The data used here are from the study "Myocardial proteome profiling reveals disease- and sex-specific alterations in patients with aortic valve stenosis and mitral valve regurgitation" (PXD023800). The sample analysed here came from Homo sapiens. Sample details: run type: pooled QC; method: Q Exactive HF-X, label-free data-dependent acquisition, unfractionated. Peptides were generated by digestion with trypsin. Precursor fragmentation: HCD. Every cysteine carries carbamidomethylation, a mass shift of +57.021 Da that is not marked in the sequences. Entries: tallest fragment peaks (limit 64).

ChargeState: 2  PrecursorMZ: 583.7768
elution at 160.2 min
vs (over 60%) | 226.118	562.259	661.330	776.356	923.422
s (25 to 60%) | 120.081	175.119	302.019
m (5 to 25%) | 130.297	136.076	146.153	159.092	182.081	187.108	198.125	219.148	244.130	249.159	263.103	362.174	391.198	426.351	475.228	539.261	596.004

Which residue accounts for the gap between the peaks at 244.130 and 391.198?
They sit 147.068 apart, and that matches phenylalanine (F) (residue mass 147.068).

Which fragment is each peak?
y1 +R at 175.119, y4 +NAD at 475.228, y5 +S at 562.259, y6 +V at 661.330, y7 +D at 776.356, y8 +F at 923.422, b3 +GSV at 244.130, b4 +F at 391.198, b3-H2O at 226.118, int. SV at 187.108, int. FD at 263.103, int. VFD at 362.174, F immonium at 120.081

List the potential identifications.
GSVFDVSNADR
Estimated probability: 99%

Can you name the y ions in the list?
y1, y4, y5, y6, y7 and y8.

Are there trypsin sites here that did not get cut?
None present.

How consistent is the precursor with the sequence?
theoretical_mz=583.7755; error=+2.3 ppm.